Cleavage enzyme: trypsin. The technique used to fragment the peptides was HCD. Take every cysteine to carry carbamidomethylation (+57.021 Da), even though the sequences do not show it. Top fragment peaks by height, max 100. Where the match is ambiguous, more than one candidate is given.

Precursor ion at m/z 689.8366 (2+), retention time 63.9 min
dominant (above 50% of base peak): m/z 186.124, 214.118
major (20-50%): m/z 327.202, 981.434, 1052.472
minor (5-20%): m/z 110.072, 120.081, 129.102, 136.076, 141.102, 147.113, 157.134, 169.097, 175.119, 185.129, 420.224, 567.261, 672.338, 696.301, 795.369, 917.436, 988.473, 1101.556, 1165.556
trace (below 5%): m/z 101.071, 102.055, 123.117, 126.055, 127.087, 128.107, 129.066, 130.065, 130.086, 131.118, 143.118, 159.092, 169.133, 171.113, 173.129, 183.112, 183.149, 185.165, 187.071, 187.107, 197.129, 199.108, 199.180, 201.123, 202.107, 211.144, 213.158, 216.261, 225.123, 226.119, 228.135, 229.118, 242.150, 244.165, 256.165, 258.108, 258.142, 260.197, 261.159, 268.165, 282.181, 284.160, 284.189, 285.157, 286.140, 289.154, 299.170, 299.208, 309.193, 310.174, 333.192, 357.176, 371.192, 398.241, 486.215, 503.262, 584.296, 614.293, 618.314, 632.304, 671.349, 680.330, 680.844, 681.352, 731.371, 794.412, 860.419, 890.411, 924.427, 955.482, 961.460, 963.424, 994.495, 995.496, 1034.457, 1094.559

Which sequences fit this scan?
NVLAGEVEM(+15.99)SWK, confident

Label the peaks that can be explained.
147.113 y1 +K
333.192 y2 +W
420.224 y3 +S
567.261 y4 +M(+15.99)
696.301 y5 +E
795.369 y6 +V
981.434 y8 +GE
1052.472 y9 +A
1165.556 y10 +L
214.118 b2 +NV
327.202 b3 +L
398.241 b4 +A
129.102 y1-H2O
130.086 y1-NH3
503.262 y4-CH4SO
632.304 y5-CH4SO
731.371 y6-CH4SO
860.419 y7-CH4SO
917.436 y8-CH4SO
963.424 y8-H2O
988.473 y9-CH4SO
1034.457 y9-H2O
1101.556 y10-CH4SO
309.193 b3-H2O
310.174 b3-NH3
186.124 a2
299.208 a3
101.071 internal-AG-CO
129.066 internal-AG
157.134 internal-LA-CO
185.129 internal-LA
185.165 internal-VL-CO
187.071 internal-GE
201.123 internal-EV-CO
213.158 internal-VL
229.118 internal-EV
242.150 internal-LAG
258.108 internal-AGE
286.140 internal-GEV
357.176 internal-AGEV
371.192 internal-LAGE
102.055 immonium E
159.092 immonium W